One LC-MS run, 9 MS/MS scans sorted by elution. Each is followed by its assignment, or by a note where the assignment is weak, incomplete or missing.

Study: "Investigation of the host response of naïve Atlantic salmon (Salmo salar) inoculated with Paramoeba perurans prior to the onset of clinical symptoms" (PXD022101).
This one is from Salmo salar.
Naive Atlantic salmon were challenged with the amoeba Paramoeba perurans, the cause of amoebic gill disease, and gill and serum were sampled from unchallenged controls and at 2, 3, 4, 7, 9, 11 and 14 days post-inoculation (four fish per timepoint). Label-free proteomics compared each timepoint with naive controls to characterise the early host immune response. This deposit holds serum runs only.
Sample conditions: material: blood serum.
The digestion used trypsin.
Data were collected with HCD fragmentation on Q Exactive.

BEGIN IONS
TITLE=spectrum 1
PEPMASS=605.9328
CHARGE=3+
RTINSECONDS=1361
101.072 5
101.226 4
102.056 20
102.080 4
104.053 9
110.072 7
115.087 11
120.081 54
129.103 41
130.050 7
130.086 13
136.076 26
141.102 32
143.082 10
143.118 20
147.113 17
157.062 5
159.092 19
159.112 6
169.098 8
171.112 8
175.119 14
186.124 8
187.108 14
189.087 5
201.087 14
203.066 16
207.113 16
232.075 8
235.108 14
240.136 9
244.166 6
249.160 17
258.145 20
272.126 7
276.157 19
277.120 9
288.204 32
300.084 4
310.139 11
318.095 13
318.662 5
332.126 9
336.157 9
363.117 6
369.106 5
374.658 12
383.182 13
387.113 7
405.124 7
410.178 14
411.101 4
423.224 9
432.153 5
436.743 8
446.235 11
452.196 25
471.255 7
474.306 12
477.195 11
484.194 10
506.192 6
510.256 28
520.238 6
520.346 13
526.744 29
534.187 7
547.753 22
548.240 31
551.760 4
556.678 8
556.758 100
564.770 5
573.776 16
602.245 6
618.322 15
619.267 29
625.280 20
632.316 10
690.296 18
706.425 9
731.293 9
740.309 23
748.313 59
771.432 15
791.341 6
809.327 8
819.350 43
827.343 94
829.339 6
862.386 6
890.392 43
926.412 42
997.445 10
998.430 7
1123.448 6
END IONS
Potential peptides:
1. (+57.02)-KMC(+57.02)AAEAAVSDDSFEK - tentative, 45%
2. K(+57.02)MC(+57.02)AAEAAVSDDSFEK - tentative, 45%
Too few site-determining ions to place the modification firmly.
Protein match: Albumin 1 (alb1, P21848)
Protein's organism: Salmo salar
Assignments, assuming the first:
| m/z | ion |
|---|---|
| 147.113 | y1 |
| 276.157 | y2 |
| 423.224 | y3 |
| 510.256 | y4 |
| 625.280 | y5 |
| 740.309 | y6 |
| 827.343 | y7 |
| 926.412 | y8 |
| 997.445 | y9 |
| 186.124 | b1 |
| 477.195 | b3 |
| 619.267 | b5 |
| 310.139 | b5^2 |
| 748.313 | b6 |
| 374.658 | b6^2 |
| 819.350 | b7 |
| 410.178 | b7^2 |
| 890.392 | b8 |
| 129.103 | y1-H2O |
| 130.086 | y1-NH3 |
| 258.145 | y2-H2O |
| 809.327 | y7-H2O |
| 602.245 | b5-NH3 |
| 731.293 | b6-NH3 |
| 115.087 | internal AA-CO |
| 143.082 | internal AA |
| 143.118 | internal AV-CO |
| 159.112 | internal VS-CO |
| 169.098 | internal VS-H2O |
| 171.112 | internal AV |
| 187.108 | internal VS |
| 201.087 | internal AE |
| 203.066 | internal SD |
| 207.113 | internal SF-CO |
| 232.075 | internal C(+57.02)A |
| 235.108 | internal SF |
| 272.126 | internal AAE |
| 277.120 | internal FE |
| 300.084 | internal SDD-H2O |
| 318.095 | internal SDD |
| 363.117 | internal MC(+57.02)A |
| 405.124 | internal SDDS |
| 432.153 | internal C(+57.02)AAE |
| 102.056 | Imm-E |
| 104.053 | Imm-M |
| 120.081 | Imm-F |

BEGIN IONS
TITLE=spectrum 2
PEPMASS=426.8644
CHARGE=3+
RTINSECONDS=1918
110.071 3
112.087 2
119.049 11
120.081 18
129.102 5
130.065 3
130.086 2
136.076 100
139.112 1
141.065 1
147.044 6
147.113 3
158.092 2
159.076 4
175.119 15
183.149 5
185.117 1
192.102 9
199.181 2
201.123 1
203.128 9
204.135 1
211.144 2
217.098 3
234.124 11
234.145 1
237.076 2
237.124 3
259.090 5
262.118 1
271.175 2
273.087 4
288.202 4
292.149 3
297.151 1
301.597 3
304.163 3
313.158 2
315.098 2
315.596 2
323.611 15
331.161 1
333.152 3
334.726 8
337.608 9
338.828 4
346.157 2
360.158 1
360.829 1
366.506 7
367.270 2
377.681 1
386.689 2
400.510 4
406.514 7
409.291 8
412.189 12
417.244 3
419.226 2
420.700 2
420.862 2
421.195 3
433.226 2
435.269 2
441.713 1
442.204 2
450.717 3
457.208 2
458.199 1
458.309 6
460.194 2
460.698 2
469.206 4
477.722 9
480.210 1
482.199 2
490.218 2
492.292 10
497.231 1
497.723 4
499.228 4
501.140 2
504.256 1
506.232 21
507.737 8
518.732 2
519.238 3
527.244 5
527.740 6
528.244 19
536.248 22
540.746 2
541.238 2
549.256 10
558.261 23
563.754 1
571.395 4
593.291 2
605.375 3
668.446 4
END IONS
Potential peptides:
1. YTNQELGFIR with a calcium ion in place of two protons (+37.947 Da) (unlocalised) - fairly confident, 90%
Protein match: Complement component C8 alpha chain (c8a, A0A1S3LZ65)
Protein's organism: Salmo salar
Assignments:
| m/z | ion |
|---|---|
| 175.119 | y1 |
| 288.202 | y2 |
| 435.269 | y3 |
| 492.292 | y4 |
| 605.375 | y5 |
| 386.689 | y6^2 |
| 450.717 | y7^2 |
| 507.737 | y8^2 |
| 338.828 | y8^3 |
| 558.261 | y9^2 |
| 158.092 | y1-NH3 |
| 271.175 | y2-NH3 |
| 377.681 | y6-H2O^2 |
| 441.713 | y7-H2O^2 |
| 442.204 | y7-NH3^2 |
| 499.228 | y8-NH3^2 |
| 549.256 | y9-H2O^2 |
| 237.124 | a2 |
| 420.862 | p-H2O^3 |
| 112.087 | Imm-R-NH3 |
| 120.081 | Imm-F |
| 136.076 | Imm-Y |
| 421.195 | p-H2O^3 M+1 |

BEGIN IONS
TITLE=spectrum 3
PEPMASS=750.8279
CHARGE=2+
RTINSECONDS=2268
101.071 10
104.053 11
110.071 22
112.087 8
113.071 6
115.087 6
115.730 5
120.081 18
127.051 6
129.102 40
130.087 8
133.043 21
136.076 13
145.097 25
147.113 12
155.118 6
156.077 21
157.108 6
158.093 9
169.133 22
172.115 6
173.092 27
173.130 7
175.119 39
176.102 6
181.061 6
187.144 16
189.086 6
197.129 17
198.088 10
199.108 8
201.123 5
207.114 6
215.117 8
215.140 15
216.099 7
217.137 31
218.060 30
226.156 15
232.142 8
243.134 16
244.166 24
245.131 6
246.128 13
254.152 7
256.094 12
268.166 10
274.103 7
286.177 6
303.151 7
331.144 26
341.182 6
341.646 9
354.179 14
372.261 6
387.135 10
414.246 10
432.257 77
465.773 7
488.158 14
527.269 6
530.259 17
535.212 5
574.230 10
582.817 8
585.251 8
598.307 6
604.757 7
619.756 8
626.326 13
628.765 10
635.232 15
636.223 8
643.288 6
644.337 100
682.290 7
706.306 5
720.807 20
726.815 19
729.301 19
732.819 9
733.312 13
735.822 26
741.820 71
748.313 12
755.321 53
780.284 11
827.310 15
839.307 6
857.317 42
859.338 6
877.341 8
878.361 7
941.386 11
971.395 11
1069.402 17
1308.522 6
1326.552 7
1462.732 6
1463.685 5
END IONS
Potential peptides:
1. MLSGFAPDPDSLGR, carrying a calcium ion in place of two protons (+37.947 Da) at an undetermined site - doubtful, 35%
Assignments:
| m/z | ion |
|---|---|
| 175.119 | y1 |
| 232.142 | y2 |
| 432.257 | y4 |
| 644.337 | y6 |
| 585.251 | y11^2 |
| 628.765 | y12^2 |
| 245.131 | b2 |
| 857.317 | b8 |
| 1069.402 | b10 |
| 1326.552 | b13 |
| 157.108 | y1-H2O |
| 158.093 | y1-NH3 |
| 215.117 | y2-NH3 |
| 414.246 | y4-H2O |
| 530.259 | y5-NH3 |
| 626.326 | y6-H2O |
| 780.284 | y7-NH3 |
| 877.341 | y8-NH3 |
| 619.756 | y12-H2O^2 |
| 839.307 | b8-H2O |
| 1308.522 | b13-H2O |
| 217.137 | a2 |
| 741.820 | p-H2O^2 |
| 104.053 | Imm-M |
| 112.087 | Imm-R-NH3 |
| 120.081 | Imm-F |

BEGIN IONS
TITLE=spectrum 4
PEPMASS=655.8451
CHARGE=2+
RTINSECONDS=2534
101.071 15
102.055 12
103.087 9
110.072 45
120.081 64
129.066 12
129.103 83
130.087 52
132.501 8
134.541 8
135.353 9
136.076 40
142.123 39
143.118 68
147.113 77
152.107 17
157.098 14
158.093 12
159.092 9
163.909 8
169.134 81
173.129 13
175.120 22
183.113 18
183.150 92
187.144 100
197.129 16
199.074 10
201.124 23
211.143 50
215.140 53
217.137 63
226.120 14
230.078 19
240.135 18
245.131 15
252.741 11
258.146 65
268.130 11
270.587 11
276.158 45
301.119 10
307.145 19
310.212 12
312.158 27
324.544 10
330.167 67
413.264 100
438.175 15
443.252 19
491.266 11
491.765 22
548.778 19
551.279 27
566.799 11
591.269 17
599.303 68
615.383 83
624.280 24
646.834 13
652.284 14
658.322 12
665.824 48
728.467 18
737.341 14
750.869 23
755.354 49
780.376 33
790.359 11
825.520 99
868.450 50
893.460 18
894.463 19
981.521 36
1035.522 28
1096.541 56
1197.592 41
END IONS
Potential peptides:
1. ITDLLSQLEEK with a sodium ion in place of a proton (+21.982 Da); the site is not settled - fairly confident, 90%
Protein match: Leucine-rich repeat-containing protein DDB_G0290503 isoform X1 (LOC106569441, A0ABM3CUI0)
Protein's organism: Salmo salar
Assignments:
| m/z | ion |
|---|---|
| 147.113 | y1 |
| 276.158 | y2 |
| 755.354 | y6 |
| 868.450 | y7 |
| 981.521 | y8 |
| 491.266 | y8^2 |
| 1096.541 | y9 |
| 548.778 | y9^2 |
| 1197.592 | y10 |
| 599.303 | y10^2 |
| 215.140 | b2 |
| 330.167 | b3 |
| 443.252 | b4 |
| 1035.522 | b9 |
| 129.103 | y1-H2O |
| 130.087 | y1-NH3 |
| 258.146 | y2-H2O |
| 737.341 | y6-H2O |
| 197.129 | b2-H2O |
| 312.158 | b3-H2O |
| 187.144 | a2 |
| 646.834 | p-H2O^2 |
| 101.071 | Imm-Q |
| 102.055 | Imm-E |

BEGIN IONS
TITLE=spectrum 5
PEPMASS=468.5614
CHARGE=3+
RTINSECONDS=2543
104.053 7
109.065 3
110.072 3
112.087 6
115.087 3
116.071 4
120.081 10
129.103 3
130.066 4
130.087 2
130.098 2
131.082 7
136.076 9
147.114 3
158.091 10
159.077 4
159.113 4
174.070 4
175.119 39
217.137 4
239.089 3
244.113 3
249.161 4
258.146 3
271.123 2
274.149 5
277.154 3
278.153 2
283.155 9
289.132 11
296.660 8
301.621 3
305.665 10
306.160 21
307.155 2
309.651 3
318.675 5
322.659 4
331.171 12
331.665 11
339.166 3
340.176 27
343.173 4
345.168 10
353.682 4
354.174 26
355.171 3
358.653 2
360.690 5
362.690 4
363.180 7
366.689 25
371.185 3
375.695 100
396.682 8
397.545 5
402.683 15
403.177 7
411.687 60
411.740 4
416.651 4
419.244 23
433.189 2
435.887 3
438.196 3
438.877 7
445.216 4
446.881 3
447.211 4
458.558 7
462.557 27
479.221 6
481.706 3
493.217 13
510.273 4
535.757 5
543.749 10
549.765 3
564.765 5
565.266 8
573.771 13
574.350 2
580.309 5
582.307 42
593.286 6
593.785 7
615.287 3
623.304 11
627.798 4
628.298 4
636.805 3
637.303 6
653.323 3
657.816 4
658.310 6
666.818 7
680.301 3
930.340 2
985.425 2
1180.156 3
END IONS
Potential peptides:
1. ASVALINDYIMR with a calcium ion in place of two protons (+37.947 Da) (unlocalised) - fairly confident, 90%
Protein match: Protein Z-dependent protease inhibitor (serpina10b, A0A1S3SPJ9)
Protein's organism: Salmo salar
Assignments:
| m/z | ion |
|---|---|
| 175.119 | y1 |
| 306.160 | y2 |
| 419.244 | y3 |
| 582.307 | y4 |
| 481.706 | y7^2 |
| 573.771 | y9^2 |
| 623.304 | y10^2 |
| 666.818 | y11^2 |
| 159.077 | b2 |
| 258.146 | b3 |
| 985.425 | b9 |
| 158.091 | y1-NH3 |
| 289.132 | y2-NH3 |
| 416.651 | y6-NH3^2 |
| 564.765 | y9-H2O^2 |
| 657.816 | y11-H2O^2 |
| 658.310 | y11-NH3^2 |
| 131.082 | a2 |
| 462.557 | p-H2O^3 |
| 104.053 | Imm-M |
| 112.087 | Imm-R-NH3 |
| 136.076 | Imm-Y |

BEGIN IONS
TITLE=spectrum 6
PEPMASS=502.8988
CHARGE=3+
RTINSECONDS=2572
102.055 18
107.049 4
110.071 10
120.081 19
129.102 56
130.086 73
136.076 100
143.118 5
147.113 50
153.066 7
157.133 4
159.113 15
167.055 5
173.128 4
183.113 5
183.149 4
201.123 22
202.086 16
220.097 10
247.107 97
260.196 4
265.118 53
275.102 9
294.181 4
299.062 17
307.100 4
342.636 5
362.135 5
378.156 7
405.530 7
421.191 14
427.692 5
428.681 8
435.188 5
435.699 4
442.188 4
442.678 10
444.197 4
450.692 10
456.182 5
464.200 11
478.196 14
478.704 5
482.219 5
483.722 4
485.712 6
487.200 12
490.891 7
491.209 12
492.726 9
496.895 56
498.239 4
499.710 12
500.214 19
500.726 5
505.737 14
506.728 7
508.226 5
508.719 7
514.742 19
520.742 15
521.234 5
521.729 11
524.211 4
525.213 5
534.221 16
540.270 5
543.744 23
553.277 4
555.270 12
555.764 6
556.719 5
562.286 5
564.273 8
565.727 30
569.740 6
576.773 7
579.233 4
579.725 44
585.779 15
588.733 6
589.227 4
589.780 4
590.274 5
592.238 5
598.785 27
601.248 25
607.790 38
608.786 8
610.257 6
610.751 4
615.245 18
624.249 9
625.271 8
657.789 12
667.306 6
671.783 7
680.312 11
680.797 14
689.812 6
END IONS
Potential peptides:
1. EYSVGTVLEC(+57.02)AIK + a calcium ion in place of two protons (+37.947 Da) (site open) - fairly confident, 90%
Protein match: Plasminogen (plg, A0A1S3S8H0)
Protein's organism: Salmo salar
Assignments:
| m/z | ion |
|---|---|
| 147.113 | y1 |
| 260.196 | y2 |
| 514.742 | y9^2 |
| 564.273 | y10^2 |
| 607.790 | y11^2 |
| 405.530 | y11^3 |
| 129.102 | y1-H2O |
| 130.086 | y1-NH3 |
| 505.737 | y9-H2O^2 |
| 555.270 | y10-H2O^2 |
| 555.764 | y10-NH3^2 |
| 598.785 | y11-H2O^2 |
| 680.312 | y12-H2O^2 |
| 275.102 | b2-H2O |
| 362.135 | b3-H2O |
| 102.055 | a1 |
| 265.118 | a2 |
| 496.895 | p-H2O^3 |
| 136.076 | Imm-Y |

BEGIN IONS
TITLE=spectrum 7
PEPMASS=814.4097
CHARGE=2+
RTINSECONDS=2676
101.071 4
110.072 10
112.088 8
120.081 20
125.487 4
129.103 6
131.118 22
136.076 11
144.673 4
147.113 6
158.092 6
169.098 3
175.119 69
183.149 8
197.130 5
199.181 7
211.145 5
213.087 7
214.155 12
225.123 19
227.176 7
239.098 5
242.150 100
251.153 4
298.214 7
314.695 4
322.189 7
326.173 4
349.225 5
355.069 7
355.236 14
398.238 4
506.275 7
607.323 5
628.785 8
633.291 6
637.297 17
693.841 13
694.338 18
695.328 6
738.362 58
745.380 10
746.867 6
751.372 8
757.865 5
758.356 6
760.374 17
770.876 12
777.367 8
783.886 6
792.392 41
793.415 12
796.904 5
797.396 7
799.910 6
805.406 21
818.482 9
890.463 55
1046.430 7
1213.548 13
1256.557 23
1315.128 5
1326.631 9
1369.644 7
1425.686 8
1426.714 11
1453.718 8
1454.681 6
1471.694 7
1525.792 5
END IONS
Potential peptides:
1. IQLPITSDMTPSFR, carrying a sodium ion in place of a proton (+21.982 Da) at an undetermined site - fairly confident, 90%
Protein match: Complement C4 (LOC106573398, A0ABM3EVL7)
Protein's organism: Salmo salar
Assignments:
| m/z | ion |
|---|---|
| 175.119 | y1 |
| 322.189 | y2 |
| 506.275 | y4 |
| 607.323 | y5 |
| 738.362 | y6 |
| 637.297 | y11^2 |
| 693.841 | y12^2 |
| 757.865 | y13^2 |
| 242.150 | b2 |
| 355.236 | b3 |
| 890.463 | b8 |
| 1453.718 | b13 |
| 158.092 | y1-NH3 |
| 1046.430 | y9-NH3 |
| 1256.557 | y11-NH3 |
| 628.785 | y11-NH3^2 |
| 1369.644 | y12-NH3 |
| 225.123 | b2-NH3 |
| 214.155 | a2 |
| 805.406 | p-H2O^2 |
| 183.149 | internal LP-CO |
| 211.145 | internal LP |
| 101.071 | Imm-Q |
| 112.088 | Imm-R-NH3 |
| 120.081 | Imm-F |
| 694.338 | y12^2 M+1 |

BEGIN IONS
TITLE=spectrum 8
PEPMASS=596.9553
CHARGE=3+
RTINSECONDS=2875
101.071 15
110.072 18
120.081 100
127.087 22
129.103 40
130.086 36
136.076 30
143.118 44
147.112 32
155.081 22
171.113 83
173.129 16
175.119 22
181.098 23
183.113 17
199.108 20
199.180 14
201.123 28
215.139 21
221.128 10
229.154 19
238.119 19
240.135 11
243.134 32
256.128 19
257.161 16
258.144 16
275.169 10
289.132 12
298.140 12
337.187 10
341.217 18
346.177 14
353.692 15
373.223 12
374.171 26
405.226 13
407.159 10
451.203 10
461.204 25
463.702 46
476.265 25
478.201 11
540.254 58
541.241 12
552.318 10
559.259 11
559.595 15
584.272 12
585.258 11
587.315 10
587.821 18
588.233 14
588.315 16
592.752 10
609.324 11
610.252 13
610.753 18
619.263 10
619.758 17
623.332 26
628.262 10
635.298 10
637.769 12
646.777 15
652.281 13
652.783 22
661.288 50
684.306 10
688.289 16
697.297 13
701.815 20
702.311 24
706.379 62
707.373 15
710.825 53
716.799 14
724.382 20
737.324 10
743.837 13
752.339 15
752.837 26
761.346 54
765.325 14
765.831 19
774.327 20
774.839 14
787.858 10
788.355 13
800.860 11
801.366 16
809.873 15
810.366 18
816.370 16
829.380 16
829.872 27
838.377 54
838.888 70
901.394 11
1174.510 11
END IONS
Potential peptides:
1. LGPTVFSADIQEAFQK with a calcium ion in place of two protons (+37.947 Da) (unlocalised) - fairly confident, 90%
Protein match: Hemoglobin subunit beta (hbb, Q91473)
Protein's organism: Salmo salar
Assignments:
| m/z | ion |
|---|---|
| 147.112 | y1 |
| 275.169 | y2 |
| 901.394 | y7 |
| 451.203 | y7^2 |
| 1174.510 | y10 |
| 661.288 | y11^2 |
| 710.825 | y12^2 |
| 761.346 | y13^2 |
| 809.873 | y14^2 |
| 540.254 | y14^3 |
| 838.377 | y15^2 |
| 559.259 | y15^3 |
| 171.113 | b2 |
| 129.103 | y1-H2O |
| 130.086 | y1-NH3 |
| 257.161 | y2-H2O |
| 258.144 | y2-NH3 |
| 652.281 | y11-H2O^2 |
| 652.783 | y11-NH3^2 |
| 701.815 | y12-H2O^2 |
| 702.311 | y12-NH3^2 |
| 752.339 | y13-H2O^2 |
| 752.837 | y13-NH3^2 |
| 800.860 | y14-H2O^2 |
| 801.366 | y14-NH3^2 |
| 829.380 | y15-H2O^2 |
| 829.872 | y15-NH3^2 |
| 143.118 | a2 |
| 238.119 | internal GPT-H2O |
| 256.128 | internal GPT |
| 101.071 | Imm-Q |
| 120.081 | Imm-F |
| 559.595 | y15^3 M+1 |

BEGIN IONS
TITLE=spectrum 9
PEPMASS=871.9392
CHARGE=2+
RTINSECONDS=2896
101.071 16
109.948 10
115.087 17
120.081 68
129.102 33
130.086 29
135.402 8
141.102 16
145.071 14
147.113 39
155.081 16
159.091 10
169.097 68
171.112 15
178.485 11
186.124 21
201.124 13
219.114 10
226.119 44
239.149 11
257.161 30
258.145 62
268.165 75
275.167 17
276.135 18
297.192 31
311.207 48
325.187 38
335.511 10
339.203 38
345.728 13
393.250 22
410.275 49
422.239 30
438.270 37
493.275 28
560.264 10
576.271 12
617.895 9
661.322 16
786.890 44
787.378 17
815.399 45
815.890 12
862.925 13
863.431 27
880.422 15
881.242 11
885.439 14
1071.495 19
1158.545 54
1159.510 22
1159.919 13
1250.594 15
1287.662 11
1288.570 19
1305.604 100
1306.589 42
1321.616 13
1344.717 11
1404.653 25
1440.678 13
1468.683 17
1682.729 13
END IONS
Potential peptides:
1. LGPAVFSADIQEAFQK plus a sodium ion in place of a proton (+21.982 Da), site not determined - fairly confident, 90%
Assignments:
| m/z | ion |
|---|---|
| 147.113 | y1 |
| 275.167 | y2 |
| 422.239 | y3 |
| 493.275 | y4 |
| 885.439 | y7 |
| 1071.495 | y9 |
| 1158.545 | y10 |
| 1305.604 | y11 |
| 1404.653 | y12 |
| 786.890 | y14^2 |
| 815.399 | y15^2 |
| 171.112 | b2 |
| 268.165 | b3 |
| 339.203 | b4 |
| 438.270 | b5 |
| 1250.594 | b12 |
| 1321.616 | b13 |
| 1468.683 | b14 |
| 129.102 | y1-H2O |
| 130.086 | y1-NH3 |
| 257.161 | y2-H2O |
| 258.145 | y2-NH3 |
| 1288.570 | y11-NH3 |
| 311.207 | a4 |
| 410.275 | a5 |
| 862.925 | p-H2O^2 |
| 863.431 | p-NH3^2 |
| 141.102 | internal PA-CO |
| 155.081 | internal GP |
| 169.097 | internal PA |
| 219.114 | internal AF |
| 226.119 | internal GPA |
| 276.135 | internal FQ |
| 325.187 | internal GPAV |
| 101.071 | Imm-Q |
| 120.081 | Imm-F |